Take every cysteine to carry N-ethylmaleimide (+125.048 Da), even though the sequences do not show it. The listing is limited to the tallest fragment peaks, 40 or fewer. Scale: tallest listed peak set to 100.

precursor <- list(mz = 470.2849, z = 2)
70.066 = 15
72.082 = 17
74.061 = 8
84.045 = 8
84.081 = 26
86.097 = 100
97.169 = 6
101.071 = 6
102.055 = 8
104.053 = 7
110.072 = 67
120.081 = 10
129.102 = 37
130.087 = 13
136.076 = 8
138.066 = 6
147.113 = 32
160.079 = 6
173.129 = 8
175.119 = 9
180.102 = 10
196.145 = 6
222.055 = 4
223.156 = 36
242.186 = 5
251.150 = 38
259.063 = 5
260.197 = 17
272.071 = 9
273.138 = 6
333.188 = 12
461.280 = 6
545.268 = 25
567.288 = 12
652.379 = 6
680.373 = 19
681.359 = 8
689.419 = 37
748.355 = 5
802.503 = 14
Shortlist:
1) HLSTAGILK (prob. 99%)
Mods: none
Explained intensity: 70%
Bond coverage: 5 of 8
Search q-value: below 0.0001
Order not shown by the fragments: S3-G6
Assignments:
147.113	y1
260.197	y2
689.419	y7
802.503	y8
251.150	b2
567.288	b6
680.373	b7
129.102	y1-H2O
130.087	y1-NH3
242.186	y2-H2O
223.156	a2
652.379	a7
461.280	p-H2O²⁺
74.061	Imm-T
84.081	Imm-K-NH3
86.097	Imm-L/I
110.072	Imm-H

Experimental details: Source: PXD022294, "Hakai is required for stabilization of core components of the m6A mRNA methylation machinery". The sample was sourced from Drosophila melanogaster. The peptides come from proteins digested with trypsin. Setup: Q Exactive Plus, HCD.